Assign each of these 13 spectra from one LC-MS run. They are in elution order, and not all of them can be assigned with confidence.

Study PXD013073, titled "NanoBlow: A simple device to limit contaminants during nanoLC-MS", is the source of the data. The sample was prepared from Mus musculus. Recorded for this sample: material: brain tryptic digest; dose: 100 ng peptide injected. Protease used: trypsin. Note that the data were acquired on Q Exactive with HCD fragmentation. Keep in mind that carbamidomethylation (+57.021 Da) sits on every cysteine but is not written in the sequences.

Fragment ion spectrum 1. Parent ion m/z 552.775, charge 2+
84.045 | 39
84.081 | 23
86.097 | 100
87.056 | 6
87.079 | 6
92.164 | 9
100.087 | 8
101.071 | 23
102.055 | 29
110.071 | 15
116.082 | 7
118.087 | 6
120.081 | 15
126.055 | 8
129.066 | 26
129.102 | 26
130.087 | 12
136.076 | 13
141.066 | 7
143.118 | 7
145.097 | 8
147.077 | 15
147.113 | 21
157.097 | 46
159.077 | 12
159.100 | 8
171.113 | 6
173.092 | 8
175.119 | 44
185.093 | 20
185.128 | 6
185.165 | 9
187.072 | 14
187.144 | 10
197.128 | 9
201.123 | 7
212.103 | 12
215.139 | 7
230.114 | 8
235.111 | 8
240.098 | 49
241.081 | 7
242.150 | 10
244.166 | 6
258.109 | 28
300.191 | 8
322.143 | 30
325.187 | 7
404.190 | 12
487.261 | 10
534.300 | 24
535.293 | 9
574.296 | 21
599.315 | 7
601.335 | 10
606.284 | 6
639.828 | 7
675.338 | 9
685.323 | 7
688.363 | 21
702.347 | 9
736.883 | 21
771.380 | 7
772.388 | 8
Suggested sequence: QELYHMQR (confidence 25%); alternatively VGMESLSPER (confidence 15%); alternatively QELCLQASR (confidence 10%)
The fragments do not clearly separate these candidates.
Ion assignments (top candidate): imm L/I at 86.097; b2-18 at 240.098; y1 at 175.119; imm E-18 at 84.045; imm E at 102.055; b2 at 258.109; a1 at 101.071; imm H at 110.071; imm Y at 136.076; a2 at 230.114; b2-17 at 241.081

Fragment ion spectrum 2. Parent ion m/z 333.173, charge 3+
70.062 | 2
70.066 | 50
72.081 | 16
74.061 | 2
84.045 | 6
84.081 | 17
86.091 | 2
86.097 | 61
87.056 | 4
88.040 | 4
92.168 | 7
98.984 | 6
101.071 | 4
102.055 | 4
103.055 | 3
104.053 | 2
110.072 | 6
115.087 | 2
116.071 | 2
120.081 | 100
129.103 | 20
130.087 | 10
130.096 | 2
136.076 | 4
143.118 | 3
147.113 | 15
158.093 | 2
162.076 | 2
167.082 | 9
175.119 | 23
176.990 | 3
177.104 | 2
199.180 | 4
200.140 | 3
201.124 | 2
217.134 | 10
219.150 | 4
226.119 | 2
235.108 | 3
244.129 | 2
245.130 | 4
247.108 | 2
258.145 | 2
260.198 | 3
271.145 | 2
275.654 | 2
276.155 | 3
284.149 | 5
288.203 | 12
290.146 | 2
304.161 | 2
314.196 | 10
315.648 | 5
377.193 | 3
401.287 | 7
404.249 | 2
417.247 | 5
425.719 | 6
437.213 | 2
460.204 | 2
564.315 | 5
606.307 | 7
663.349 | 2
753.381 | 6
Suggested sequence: FPFSDKEK (confidence 99%)
PTMs: none | Explained intensity: 54% | Organism: Mus musculus
Ion assignments: imm F at 120.081; imm P at 70.066; y1-18 at 129.103; imm K-17 at 84.081; y1 at 147.113; y1-17 at 130.087; a2 at 217.134; y5 at 606.307; y6 at 753.381; y7^2 at 425.719; imm E-18 at 84.045; y7^3 at 284.149; imm E at 102.055; b2 at 245.130; imm D at 88.040; y2 at 276.155; y6^2 at 377.193; internal FS at 235.108; y3 at 404.249; y2-18 at 258.145; internal DK at 244.129; y1^2 at 74.061; internal SDKE at 460.204

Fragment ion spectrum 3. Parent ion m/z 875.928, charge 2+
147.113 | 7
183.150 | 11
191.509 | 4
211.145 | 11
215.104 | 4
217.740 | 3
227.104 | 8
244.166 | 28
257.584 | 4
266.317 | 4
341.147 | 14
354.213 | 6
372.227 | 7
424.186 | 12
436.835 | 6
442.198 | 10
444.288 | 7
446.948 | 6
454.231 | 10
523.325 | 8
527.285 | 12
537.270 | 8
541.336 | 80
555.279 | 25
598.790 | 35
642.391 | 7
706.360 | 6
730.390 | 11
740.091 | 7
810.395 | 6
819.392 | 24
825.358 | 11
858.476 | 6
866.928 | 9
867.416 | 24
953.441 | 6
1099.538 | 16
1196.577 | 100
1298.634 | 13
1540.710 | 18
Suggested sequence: LPENTPPCQQVDQPK (confidence 99%)
PTMs: only the fixed ones | Explained intensity: 62% | Organism: Mus musculus
Ion assignments: y10 at 1196.577; y10^2 at 598.790; y2 at 244.166; b5 at 555.279; y14^2 at 819.392; precursor-17^2 at 867.416; y13 at 1540.710; internal PEN at 341.147; a5 at 527.285; b2 at 211.145; a2 at 183.150; b4 at 454.231; internal PENT at 442.198; precursor-18^2 at 866.928; internal PE at 227.104; b5-18 at 537.270; y1 at 147.113; y3 at 372.227; y3-18 at 354.213; internal VD at 215.104

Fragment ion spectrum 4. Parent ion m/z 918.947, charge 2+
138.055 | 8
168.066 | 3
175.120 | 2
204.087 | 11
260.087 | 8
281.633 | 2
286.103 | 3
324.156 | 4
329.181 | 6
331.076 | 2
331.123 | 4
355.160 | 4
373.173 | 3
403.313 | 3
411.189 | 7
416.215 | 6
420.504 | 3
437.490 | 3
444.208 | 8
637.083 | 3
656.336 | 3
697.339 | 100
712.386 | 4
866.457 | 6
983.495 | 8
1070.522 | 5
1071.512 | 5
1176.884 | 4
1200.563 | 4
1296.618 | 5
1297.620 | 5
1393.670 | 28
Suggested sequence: SGDLAPPESPSSPGQASPR (confidence 90%)
PTMs: none | Explained intensity: 72% | Organism: Mus musculus
Ion assignments: y14^2 at 697.339; y14 at 1393.670; y10 at 983.495; b5 at 444.208; b3 at 260.087; internal PPES at 411.189; a5 at 416.215; y11 at 1070.522; y13 13C at 1297.620; y13 at 1296.618; internal PPE at 324.156; y7 at 712.386; b4-18 at 355.160; b4 at 373.173; y1 at 175.120

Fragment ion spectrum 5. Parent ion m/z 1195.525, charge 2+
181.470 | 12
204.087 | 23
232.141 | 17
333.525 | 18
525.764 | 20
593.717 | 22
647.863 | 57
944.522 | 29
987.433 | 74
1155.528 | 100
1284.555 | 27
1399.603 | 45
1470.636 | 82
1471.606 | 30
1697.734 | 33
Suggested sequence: SSSAMASANLADEPAPDVEAEDGR (confidence 90%)
PTMs: none | Explained intensity: 64% | Organism: Mus musculus
Ion assignments: y11 at 1155.528; y14 at 1470.636; y9 at 987.433; y13 at 1399.603; y16 at 1697.734; y12 at 1284.555; y2 at 232.141

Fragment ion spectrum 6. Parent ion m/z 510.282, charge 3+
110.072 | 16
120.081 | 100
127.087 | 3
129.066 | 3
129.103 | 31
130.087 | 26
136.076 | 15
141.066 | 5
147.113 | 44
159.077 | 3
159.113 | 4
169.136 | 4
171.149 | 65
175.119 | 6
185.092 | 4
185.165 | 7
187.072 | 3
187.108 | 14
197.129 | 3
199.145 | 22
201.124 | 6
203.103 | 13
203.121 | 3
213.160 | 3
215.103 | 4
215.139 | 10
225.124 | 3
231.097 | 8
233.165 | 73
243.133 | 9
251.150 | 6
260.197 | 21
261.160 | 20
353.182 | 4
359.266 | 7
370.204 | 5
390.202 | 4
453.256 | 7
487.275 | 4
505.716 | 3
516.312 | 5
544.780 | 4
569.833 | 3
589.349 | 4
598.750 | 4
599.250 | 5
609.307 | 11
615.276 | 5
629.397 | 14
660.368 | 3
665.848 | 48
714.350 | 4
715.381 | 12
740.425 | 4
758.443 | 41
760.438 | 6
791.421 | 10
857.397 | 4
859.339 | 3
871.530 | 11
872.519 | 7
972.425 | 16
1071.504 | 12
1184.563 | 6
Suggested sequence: VVIEDDRIDDVLK (confidence 99%)
PTMs: none | Explained intensity: 35%
Ion assignments: a2 at 171.149; y11^2 at 665.848; y1 at 147.113; y1-18 at 129.103; y1-17 at 130.087; b2 at 199.145; y2 at 260.197; y12^2 at 715.381; y10^2 at 609.307; y3 at 359.266; y9^2 at 544.780; y8^2 at 487.275

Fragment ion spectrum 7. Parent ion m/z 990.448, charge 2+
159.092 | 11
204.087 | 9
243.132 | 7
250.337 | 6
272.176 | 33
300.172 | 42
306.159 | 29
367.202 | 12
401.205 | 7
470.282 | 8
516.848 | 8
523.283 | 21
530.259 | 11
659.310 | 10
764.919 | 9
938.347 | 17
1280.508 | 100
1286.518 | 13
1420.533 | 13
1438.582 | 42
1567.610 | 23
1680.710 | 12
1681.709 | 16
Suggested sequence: WLLEGTPSSASEGDEDMR (confidence 90%)
PTMs: none | Explained intensity: 74% | Organism: Mus musculus
Ion assignments: y12 at 1280.508; y14 at 1438.582; b2 at 300.172; a2 at 272.176; y2 at 306.159; y15 at 1567.610; y8 at 938.347; y16 13C at 1681.709; y16 at 1680.710; imm W at 159.092; internal LE at 243.132; internal LEGT at 401.205

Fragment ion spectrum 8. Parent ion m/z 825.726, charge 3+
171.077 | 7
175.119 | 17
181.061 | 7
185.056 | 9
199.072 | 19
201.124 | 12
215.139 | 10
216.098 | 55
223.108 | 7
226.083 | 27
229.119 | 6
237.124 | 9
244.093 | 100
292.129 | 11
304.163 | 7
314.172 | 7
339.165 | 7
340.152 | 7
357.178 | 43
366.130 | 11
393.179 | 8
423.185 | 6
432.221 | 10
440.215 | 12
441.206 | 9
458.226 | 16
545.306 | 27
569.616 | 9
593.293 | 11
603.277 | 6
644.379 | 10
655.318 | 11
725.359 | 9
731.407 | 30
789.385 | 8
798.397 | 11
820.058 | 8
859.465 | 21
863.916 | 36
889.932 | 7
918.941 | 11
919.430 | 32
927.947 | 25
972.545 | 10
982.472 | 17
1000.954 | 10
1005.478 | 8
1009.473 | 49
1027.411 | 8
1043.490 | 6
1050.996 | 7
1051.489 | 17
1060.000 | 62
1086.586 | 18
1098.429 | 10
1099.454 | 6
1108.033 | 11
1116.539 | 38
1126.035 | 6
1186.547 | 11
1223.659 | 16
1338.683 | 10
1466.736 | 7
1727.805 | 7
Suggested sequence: NELTYQMEQDHNLQSVLQER (confidence 99%)
PTMs: none | Explained intensity: 78% | Organism: Mus musculus
Ion assignments: b2 at 244.093; y17^2 at 1060.000; a2 at 216.098; y16^2 at 1009.473; b3 at 357.178; y18^2 at 1116.539; y14^2 at 863.916; y15-17^2 at 919.430; y6 at 731.407; b2-18 at 226.083; y4 at 545.306; y15^2 at 927.947; y7 at 859.465; y9 at 1086.586; y1 at 175.119; y17-17^2 at 1051.489; b4 at 458.226; y10 at 1223.659; b4-18 at 440.215; y15-18^2 at 918.941; y13^2 at 798.397; internal YQ at 292.129; y18-17^2 at 1108.033; internal LT at 215.139; y3 at 432.221; y8 at 972.545; y5 at 644.379; y16-17^2 at 1000.954; y11 at 1338.683; y12-17^2 at 725.359; internal TYQ at 393.179; y13-18^2 at 789.385; precursor-17^3 at 820.058; y2 at 304.163; y12 at 1466.736; y17-18^2 at 1050.996; b3-18 at 339.165; b3-17 at 340.152; b5-18 at 603.277

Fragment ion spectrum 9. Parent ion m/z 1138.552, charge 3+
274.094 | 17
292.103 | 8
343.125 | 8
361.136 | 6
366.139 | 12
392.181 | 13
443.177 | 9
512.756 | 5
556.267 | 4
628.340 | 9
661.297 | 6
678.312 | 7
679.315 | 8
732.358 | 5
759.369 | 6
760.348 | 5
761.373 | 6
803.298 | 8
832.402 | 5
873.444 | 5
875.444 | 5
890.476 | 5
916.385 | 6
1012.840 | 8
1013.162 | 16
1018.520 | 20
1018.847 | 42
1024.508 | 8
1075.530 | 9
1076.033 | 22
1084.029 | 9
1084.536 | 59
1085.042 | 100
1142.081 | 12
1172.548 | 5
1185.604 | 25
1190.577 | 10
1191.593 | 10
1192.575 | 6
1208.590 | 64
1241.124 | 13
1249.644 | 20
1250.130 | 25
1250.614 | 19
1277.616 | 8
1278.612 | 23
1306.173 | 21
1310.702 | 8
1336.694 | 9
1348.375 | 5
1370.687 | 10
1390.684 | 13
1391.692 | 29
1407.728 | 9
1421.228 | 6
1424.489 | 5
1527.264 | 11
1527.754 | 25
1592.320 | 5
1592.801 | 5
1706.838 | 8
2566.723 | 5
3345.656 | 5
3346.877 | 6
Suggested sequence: GSSEPDTEIQSGGGTEVYVLAKPSPPEVSGPADR (confidence 90%)
PTMs: none | Explained intensity: 47%
Ion assignments: y21^2 at 1085.042; y12 at 1208.590; y30^2 13C at 1527.754; y24^2 at 1185.604; y26^2 at 1306.173; y25^2 at 1249.644; y14-17 at 1390.684; internal EVY at 392.181; y25-17^2 at 1241.124; y23^2 at 1142.081; y30^2 at 1527.264; y12-18 at 1190.577; y27^2 at 1370.687; internal EPDT at 443.177; y13 at 1336.694; y14 at 1407.728; b8 at 803.298; y10 at 1024.508; b4-18 at 343.125; b4 at 361.136; b9 at 916.385; y28^2 at 1421.228; y10^2 at 512.756; y11^2 at 556.267

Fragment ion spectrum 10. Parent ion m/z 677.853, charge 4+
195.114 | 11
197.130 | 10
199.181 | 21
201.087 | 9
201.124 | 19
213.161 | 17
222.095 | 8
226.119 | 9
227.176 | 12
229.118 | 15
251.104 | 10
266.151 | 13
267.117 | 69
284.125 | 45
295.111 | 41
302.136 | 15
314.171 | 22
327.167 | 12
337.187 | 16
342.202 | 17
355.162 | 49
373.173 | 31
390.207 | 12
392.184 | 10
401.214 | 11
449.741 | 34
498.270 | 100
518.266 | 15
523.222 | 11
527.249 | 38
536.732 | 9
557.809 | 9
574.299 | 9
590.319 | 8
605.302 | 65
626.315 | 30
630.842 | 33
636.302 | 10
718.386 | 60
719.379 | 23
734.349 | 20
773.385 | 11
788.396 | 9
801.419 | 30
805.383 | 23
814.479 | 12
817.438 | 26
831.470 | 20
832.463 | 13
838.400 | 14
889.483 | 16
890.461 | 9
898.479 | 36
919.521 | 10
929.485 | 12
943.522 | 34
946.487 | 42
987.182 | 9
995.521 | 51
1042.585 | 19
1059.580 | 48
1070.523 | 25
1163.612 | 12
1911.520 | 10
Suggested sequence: [+42.0106]-SATAATVPPAAPAGEGGPPAPPPNLTSNR (confidence 90%)
PTMs: acetylation on the N-terminus | Explained intensity: 40% | Organism: Mus musculus
Ion assignments: y9^2 at 498.270; y9 at 995.521; b4-18 at 355.162; b3-18 at 284.125; b6-18 at 527.249; y8 at 898.479; y8^2 at 449.741; y12^2 at 630.842; b4 at 373.173; b7-18 at 626.315; y7 at 801.419; internal PPAA at 337.187; b3 at 302.136; internal PPA at 266.151; y11 at 1163.612; y7^2 at 401.214; internal PAPPPN at 574.299; b2 at 201.087; internal PAG at 226.119; y5 at 590.319
Probable second peptide in the scan: MYLDLLSQSQR, 2+, precursor 677.35. Ions: b2 at 295.111; y3 at 390.207; y4 at 518.266; b4 at 523.222; y5 at 605.302; b5 at 636.302; y6 at 718.386; y7 at 831.470; y9 at 1059.580

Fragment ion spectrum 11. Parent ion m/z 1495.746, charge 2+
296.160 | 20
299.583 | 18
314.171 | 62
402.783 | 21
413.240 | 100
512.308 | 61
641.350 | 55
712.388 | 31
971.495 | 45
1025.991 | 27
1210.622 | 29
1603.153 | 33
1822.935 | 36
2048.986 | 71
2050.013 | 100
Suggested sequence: [+42.0106]-ATVVVEATEPEPSGSIGNPAASTSPSLSHR (confidence 90%)
PTMs: acetylation on the N-terminus | Explained intensity: 72% | Organism: Mus musculus
Ion assignments: b4 at 413.240; y21 at 2048.986; b3 at 314.171; b5 at 512.308; b6 at 641.350; y9 at 971.495; y19 at 1822.935; b7 at 712.388; y12 at 1210.622; b3-18 at 296.160

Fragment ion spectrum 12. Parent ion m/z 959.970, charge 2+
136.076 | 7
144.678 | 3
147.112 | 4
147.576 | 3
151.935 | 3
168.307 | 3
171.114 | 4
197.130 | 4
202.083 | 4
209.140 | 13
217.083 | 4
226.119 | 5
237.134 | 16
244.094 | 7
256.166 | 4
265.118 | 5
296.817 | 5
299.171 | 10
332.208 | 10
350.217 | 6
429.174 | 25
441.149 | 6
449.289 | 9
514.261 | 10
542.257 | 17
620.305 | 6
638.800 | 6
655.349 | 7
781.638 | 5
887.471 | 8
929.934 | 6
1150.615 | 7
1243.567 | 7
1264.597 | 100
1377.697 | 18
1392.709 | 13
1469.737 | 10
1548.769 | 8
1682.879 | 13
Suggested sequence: DQQGIIPQLCEDLFSR (confidence 90%)
PTMs: only the fixed ones | Explained intensity: 52% | Organism: Mus musculus
Ion assignments: y10 at 1264.597; b4 at 429.174; y11 at 1377.697; b5 at 542.257; a5 at 514.261; internal QGI at 299.171; b2 at 244.094; b6 at 655.349; y5-17 at 620.305; internal PQ at 226.119; internal GI at 171.114

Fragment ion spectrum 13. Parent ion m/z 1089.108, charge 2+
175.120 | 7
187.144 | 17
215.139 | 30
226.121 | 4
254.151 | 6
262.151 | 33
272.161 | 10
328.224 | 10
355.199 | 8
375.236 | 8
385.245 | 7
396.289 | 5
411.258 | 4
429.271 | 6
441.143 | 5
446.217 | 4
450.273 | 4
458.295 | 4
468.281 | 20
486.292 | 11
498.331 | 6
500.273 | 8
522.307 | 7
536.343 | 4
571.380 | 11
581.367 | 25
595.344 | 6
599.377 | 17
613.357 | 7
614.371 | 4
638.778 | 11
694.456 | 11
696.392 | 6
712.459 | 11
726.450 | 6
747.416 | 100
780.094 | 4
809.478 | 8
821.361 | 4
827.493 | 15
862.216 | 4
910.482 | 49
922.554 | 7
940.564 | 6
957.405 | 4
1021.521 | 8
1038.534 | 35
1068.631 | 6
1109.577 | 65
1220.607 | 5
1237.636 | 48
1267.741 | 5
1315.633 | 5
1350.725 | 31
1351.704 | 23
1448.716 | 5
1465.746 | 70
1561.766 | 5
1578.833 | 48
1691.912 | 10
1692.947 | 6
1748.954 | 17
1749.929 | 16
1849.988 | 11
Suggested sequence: TLLTGLLDLQAQYPQFISR (confidence 99%)
PTMs: none | Explained intensity: 84% | Organism: Mus musculus
Ion assignments: y6 at 747.416; y12 at 1465.746; y9 at 1109.577; y7 at 910.482; y13 at 1578.833; y10 at 1237.636; y8 at 1038.534; y2 at 262.151; y11 at 1350.725; b2 at 215.139; b6-18 at 581.367; b5-18 at 468.281; a2 at 187.144; y15 at 1748.954; b6 at 599.377; b8 at 827.493; b5 at 486.292; a6 at 571.380; b7 at 712.459; y16 at 1849.988; b7-18 at 694.456; internal LTG at 272.161; b3 at 328.224; y14 at 1691.912; b8-18 at 809.478; y8-17 at 1021.521; y3 at 375.236; y4 at 522.307; internal LLTG at 385.245; b9-18 at 922.554; y1 at 175.120; b4 at 429.271; b9 at 940.564; b10 at 1068.631; internal LTG-18 at 254.151; b12 at 1267.741; y12-17 at 1448.716; y10-17 at 1220.607; b4-18 at 411.258; a5 at 458.295; internal PQ at 226.121